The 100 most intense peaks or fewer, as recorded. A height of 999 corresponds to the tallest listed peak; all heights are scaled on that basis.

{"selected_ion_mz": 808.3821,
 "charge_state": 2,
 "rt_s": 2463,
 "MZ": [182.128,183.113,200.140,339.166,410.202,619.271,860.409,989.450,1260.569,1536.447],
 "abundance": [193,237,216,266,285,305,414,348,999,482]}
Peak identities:
200.140 a2+
339.166 b3-NH3+
410.202 b4-NH3+
619.271 y5+
860.409 y8+
989.450 y9+
1260.569 y12+
Suggested sequence: QVQAEAEGLADAEER
Confidence: 0.90
Chemical formula: C65H106N20O28; Calculated mass: 1614.7485 Da; Matched intensity: 76%; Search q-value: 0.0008; Taxon: Mus musculus; Peptide ends: one end was not made by the enzyme; Order not shown by the fragments: Q1-Q3, A4-A6, G8-A10, D11-R15

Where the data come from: Sampled organism(s): Mus musculus. Sample conditions: material: soleus muscle fiber sarcoplasm, laser-microdissected; extract: tryptic digest. Proteolysis: trypsin. MS used: Q Exactive.